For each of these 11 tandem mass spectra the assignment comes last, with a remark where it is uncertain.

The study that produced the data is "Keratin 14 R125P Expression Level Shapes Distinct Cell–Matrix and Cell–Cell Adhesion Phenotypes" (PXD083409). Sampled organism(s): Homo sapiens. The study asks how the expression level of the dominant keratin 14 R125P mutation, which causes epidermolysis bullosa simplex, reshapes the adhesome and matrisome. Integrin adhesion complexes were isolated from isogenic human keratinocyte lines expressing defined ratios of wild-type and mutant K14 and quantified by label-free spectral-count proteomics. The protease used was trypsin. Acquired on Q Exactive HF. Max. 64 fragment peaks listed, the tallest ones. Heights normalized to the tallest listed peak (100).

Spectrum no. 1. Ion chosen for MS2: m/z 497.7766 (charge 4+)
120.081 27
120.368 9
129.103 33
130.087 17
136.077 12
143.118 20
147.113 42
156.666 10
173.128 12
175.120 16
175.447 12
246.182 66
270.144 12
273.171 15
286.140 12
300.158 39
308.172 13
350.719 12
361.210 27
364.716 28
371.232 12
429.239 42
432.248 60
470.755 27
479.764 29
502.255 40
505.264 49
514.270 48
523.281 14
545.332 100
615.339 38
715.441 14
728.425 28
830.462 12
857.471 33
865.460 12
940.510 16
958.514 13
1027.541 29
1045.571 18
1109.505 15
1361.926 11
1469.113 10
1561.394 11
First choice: GH[Carbamidomethyl]LHLLETSIDGILADVK
How sure: 0.35
Not ruled out: GHLH[Carbamidomethyl]LLETSIDGILADVK (0.25); [Carbamidomethyl]-GHLHLLETSIDGILADVK (0.15)
Interpreted peaks, assuming the first: 129.103 y1-H2O; 130.087 y1-NH3; 147.113 y1; 246.182 y2; 273.171 y5(2+); 286.140 internal IDG; 300.158 internal LAD; 308.172 b5(2+); 361.210 y3; 364.716 b6(2+); 429.239 b7(2+); 432.248 y4; 470.755 b8-H2O(2+); 479.764 b8(2+); 502.255 b4; 514.270 b9-H2O(2+); 523.281 b9(2+); 545.332 y5; 615.339 b5; 715.441 y7; 728.425 b6; 830.462 y8; 857.471 b7; 940.510 b8-H2O; 958.514 b8; 1027.541 b9-H2O

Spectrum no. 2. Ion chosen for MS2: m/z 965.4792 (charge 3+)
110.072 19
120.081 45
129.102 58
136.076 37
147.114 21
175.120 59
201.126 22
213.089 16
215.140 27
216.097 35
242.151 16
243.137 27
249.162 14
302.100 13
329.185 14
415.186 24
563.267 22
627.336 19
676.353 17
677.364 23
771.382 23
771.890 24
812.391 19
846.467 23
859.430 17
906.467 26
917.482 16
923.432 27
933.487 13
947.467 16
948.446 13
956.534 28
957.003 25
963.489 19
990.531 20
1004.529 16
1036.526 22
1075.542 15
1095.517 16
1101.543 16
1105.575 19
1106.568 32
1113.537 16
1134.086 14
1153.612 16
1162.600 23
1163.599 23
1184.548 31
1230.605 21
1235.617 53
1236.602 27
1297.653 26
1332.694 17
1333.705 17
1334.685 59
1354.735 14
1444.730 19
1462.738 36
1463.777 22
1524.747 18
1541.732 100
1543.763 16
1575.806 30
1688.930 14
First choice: none found

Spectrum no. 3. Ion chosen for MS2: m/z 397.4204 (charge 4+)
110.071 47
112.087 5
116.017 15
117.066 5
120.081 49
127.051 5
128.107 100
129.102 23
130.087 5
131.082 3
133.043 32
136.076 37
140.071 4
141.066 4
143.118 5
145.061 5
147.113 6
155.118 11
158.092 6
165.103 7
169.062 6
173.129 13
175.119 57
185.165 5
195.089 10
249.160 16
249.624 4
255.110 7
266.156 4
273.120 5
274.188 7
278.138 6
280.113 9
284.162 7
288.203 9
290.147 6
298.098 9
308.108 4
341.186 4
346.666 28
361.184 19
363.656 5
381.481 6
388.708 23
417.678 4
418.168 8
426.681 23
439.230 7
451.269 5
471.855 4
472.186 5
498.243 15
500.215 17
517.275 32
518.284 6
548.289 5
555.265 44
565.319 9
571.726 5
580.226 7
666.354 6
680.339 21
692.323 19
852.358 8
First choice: [Acetyl]-LQGSC[Carbamidomethyl]FC[Carbamidomethyl]HGHADR
How sure: 0.85
Interpreted peaks: 110.071 Imm-H; 112.087 Imm-R-NH3; 117.066 internal GS-CO; 120.081 Imm-F; 127.051 internal GS-H2O; 128.107 a1; 133.043 Imm-C(cam); 145.061 internal GS; 158.092 y1-NH3; 175.119 y1; 195.089 internal HG; 249.624 y4(2+); 273.120 y2-NH3; 278.138 y5(2+); 280.113 internal C[Carbamidomethyl]F-CO; 284.162 b2; 290.147 y2; 298.098 internal C[Carbamidomethyl]H; 308.108 internal C[Carbamidomethyl]F; 341.186 b3; 346.666 y6(2+); 361.184 y3; 417.678 y7-H2O(2+); 418.168 y7-NH3(2+); 426.681 y7(2+); 498.243 y4; 500.215 y8(2+); 555.265 y5; 580.226 y9(2+); 692.323 y6; 852.358 y7

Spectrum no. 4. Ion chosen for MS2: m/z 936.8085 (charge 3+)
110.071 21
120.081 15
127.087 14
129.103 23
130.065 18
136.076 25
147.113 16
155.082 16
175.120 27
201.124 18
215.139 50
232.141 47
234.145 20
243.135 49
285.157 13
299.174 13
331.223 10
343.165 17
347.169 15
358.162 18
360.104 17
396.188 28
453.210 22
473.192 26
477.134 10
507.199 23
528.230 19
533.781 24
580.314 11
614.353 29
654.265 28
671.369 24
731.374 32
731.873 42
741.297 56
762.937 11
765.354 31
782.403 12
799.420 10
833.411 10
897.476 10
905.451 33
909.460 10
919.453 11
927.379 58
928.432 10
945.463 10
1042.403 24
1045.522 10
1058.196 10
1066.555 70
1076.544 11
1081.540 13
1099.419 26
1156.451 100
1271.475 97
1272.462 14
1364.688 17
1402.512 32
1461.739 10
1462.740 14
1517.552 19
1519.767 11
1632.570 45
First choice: QGLLQGMAYTVQGPP[Oxidation]GQP[Oxidation]GPQGPP[Oxidation]GISK
How sure: 0.35
Interpreted peaks: 129.103 y1-H2O; 136.076 Imm-Y; 147.113 y1; 234.145 y2; 285.157 internal VQG; 299.174 b3; 396.188 internal QGPP[Oxidation]; 453.210 internal P[Oxidation]GPQG; 533.781 y11(2+); 580.314 b6-NH3; 614.353 y6; 671.369 y7; 731.374 y15(2+); 731.873 y15(2+) M+1; 782.403 y8-NH3; 799.420 b8; 945.463 b9-NH3; 1045.522 b10-H2O; 1066.555 y11; 1364.688 y14; 1461.739 y15; 1462.740 y15 M+1

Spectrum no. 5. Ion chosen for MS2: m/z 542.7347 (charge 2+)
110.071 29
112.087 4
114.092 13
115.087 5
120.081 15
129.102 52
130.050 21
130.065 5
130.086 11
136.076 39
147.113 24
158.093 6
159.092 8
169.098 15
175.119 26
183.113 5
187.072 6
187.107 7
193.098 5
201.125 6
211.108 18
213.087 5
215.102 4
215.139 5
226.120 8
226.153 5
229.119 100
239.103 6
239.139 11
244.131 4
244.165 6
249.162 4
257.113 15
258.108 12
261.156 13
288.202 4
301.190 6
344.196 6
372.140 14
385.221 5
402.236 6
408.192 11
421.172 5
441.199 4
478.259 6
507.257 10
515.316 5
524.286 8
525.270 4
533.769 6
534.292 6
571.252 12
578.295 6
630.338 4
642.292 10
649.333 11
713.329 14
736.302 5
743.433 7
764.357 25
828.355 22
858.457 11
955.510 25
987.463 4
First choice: [Acetyl]-DVDAAYM[Oxidation]NK
How sure: 0.85
Interpreted peaks: 129.102 y1-H2O; 130.050 a1; 130.086 y1-NH3; 136.076 Imm-Y; 147.113 y1; 187.072 internal DA; 187.107 internal VD-CO; 215.102 internal VD; 229.119 a2; 239.103 b2-H2O; 244.131 y2-NH3; 257.113 b2; 258.108 internal DAA; 261.156 y2; 372.140 b3; 408.192 y3; 421.172 internal DAAY; 507.257 y4-CH4SO; 571.252 y4; 578.295 y5-CH4SO; 642.292 y5; 649.333 y6-CH4SO; 713.329 y6; 764.357 y7-CH4SO; 828.355 y7

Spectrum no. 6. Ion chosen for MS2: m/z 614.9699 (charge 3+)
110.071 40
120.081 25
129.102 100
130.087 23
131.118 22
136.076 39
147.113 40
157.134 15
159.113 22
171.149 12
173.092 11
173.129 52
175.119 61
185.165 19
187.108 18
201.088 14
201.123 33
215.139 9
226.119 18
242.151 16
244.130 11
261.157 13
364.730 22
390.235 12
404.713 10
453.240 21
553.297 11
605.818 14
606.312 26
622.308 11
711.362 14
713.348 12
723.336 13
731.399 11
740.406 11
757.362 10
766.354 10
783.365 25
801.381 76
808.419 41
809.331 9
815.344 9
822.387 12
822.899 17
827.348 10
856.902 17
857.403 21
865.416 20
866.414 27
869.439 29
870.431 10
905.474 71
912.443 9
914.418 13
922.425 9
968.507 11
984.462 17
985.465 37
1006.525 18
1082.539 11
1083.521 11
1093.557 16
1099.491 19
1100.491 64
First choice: LQGVSDQSFQVEEAKR with a sodium ion in place of a proton (+21.982 Da); the site is not settled
How sure: 0.40
Interpreted peaks: 120.081 Imm-F; 175.119 y1; 242.151 b2; 723.336 y12(2+); 731.399 y6; 801.381 y14(2+); 856.902 y15-NH3(2+); 857.403 y15-NH3(2+) M+1; 865.416 y15(2+); 1006.525 y8; 1093.557 y9

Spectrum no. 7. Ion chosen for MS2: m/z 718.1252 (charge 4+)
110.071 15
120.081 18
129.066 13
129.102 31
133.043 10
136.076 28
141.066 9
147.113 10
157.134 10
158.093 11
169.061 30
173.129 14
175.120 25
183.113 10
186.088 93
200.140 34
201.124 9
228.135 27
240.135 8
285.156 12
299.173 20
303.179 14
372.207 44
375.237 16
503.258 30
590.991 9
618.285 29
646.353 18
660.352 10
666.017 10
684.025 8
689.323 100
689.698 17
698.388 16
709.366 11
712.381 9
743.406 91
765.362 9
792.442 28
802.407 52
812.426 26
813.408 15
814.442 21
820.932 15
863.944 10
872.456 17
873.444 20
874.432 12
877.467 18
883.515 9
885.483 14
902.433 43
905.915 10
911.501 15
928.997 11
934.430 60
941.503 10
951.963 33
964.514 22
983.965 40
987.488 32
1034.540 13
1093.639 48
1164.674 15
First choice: not identified

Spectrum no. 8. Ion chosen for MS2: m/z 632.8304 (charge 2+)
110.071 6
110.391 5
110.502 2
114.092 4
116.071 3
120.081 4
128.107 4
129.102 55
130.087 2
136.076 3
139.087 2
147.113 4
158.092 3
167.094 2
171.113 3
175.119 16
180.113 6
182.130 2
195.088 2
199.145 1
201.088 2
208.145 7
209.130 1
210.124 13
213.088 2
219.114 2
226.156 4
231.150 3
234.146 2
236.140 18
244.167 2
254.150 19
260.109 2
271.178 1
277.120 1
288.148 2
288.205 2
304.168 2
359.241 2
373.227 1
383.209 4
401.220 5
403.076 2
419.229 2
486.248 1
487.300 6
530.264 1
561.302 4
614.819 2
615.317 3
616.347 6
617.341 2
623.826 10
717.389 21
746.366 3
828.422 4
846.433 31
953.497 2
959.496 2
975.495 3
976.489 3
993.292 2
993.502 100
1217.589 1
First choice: [Acetyl]-TKFETEQALR
How sure: 0.90
Interpreted peaks: 116.071 a1; 120.081 Imm-F; 158.092 y1-NH3; 175.119 y1; 244.167 a2; 254.150 b2-H2O; 271.178 y2-NH3; 277.120 internal FE; 288.205 y2; 359.241 y3; 401.220 b3-H2O; 419.229 b3; 487.300 y4; 530.264 b4-H2O; 561.302 y9(2+); 616.347 y5; 623.826 parent-H2O(2+); 717.389 y6; 828.422 y7-H2O; 846.433 y7; 975.495 y8-H2O; 993.502 y8

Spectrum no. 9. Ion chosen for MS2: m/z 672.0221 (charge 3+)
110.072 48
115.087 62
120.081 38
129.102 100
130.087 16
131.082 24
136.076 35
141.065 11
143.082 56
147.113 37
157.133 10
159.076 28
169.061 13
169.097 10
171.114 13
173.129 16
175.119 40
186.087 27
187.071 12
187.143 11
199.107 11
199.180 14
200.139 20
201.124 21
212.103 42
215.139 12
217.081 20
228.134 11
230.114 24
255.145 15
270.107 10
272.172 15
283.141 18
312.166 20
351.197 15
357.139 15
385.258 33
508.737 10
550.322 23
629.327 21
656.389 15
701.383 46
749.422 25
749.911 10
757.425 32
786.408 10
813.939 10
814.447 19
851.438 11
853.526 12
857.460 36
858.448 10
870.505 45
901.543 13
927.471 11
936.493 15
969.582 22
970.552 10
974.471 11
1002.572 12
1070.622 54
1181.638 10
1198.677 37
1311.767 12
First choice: AASASES[Formyl]ALQTVIKEDLPR
How sure: 0.85
Interpreted peaks: 115.087 a2; 131.082 internal AS-CO; 141.065 internal AS-H2O; 143.082 b2; 159.076 internal AS; 169.061 internal S[Formyl]A-H2O; 173.129 internal TV-CO; 175.119 y1; 187.071 internal S[Formyl]A; 201.124 internal TV; 212.103 b3-H2O; 217.081 internal SE; 230.114 b3; 255.145 y2-NH3; 272.172 y2; 283.141 b4-H2O; 385.258 y3; 629.327 y5; 656.389 y11(2+); 749.422 y13(2+); 757.425 y6; 813.939 y14(2+); 814.447 y14(2+) M+1; 857.460 y15(2+); 870.505 y7; 936.493 y17(2+); 969.582 y8; 1070.622 y9; 1198.677 y10; 1311.767 y11

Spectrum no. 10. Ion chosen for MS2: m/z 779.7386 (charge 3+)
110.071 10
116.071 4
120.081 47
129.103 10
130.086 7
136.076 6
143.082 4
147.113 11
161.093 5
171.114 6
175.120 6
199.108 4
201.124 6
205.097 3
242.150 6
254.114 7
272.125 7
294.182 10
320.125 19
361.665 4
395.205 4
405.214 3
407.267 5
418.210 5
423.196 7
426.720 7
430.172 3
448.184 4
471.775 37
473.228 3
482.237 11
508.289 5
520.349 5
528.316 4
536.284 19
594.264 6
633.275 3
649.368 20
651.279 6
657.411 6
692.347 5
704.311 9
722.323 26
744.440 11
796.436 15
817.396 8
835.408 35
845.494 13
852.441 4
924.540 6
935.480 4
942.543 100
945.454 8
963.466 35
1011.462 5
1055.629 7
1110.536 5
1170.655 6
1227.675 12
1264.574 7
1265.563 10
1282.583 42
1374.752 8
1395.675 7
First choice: [Acetyl]-TQANHGALQFGDIPTSHLLFK
How sure: 0.90
Interpreted peaks: 110.071 Imm-H; 116.071 a1; 120.081 Imm-F; 129.103 y1-H2O; 130.086 y1-NH3; 147.113 y1; 171.114 internal PT-CO; 199.108 internal PT; 205.097 internal FG; 242.150 internal LQ; 254.114 b2-H2O; 272.125 b2; 294.182 y2; 320.125 internal FGD; 361.665 b7(2+); 407.267 y3; 418.210 b8(2+); 423.196 internal PTSH; 448.184 internal QFGD; 471.775 y8(2+); 473.228 b9-H2O(2+); 482.237 b9(2+); 520.349 y4; 528.316 y9(2+); 536.284 internal PTSHL; 594.264 b5; 633.275 b6-H2O; 649.368 internal PTSHLL; 651.279 b6; 657.411 y5; 704.311 b7-H2O; 722.323 b7; 744.440 y6; 817.396 b8-H2O; 835.408 b8; 845.494 y7; 924.540 y8-H2O; 942.543 y8; 945.454 b9-H2O; 963.466 b9; 1055.629 y9; 1110.536 b10; 1170.655 y10; 1227.675 y11; 1264.574 b12-H2O; 1265.563 b12-NH3; 1282.583 b12; 1374.752 y12; 1395.675 b13

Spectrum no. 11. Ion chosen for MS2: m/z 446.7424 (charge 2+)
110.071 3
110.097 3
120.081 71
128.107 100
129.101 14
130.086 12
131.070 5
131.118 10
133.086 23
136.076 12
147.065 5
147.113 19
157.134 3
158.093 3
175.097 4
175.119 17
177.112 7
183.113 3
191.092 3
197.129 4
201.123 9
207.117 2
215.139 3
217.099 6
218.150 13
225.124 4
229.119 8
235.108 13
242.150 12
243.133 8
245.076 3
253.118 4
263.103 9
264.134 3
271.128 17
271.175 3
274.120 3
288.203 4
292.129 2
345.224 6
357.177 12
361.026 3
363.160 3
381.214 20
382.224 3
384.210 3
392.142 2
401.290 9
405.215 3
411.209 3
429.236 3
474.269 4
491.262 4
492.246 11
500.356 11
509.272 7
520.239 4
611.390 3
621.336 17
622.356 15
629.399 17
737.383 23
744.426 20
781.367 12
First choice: [Acetyl]-LDLQYAK
How sure: 0.85
Interpreted peaks: 128.107 a1; 129.101 y1-H2O; 130.086 y1-NH3; 136.076 Imm-Y; 147.113 y1; 201.123 y2-NH3; 218.150 y2; 229.119 internal DL; 235.108 internal YA; 242.150 internal LQ; 243.133 a2; 253.118 b2-H2O; 264.134 internal QY-CO; 271.128 b2; 292.129 internal QY; 357.177 internal DLQ; 381.214 y3; 384.210 b3; 405.215 internal LQY; 491.262 y4-H2O; 492.246 y4-NH3; 509.272 y4; 520.239 internal DLQY; 622.356 y5; 737.383 y6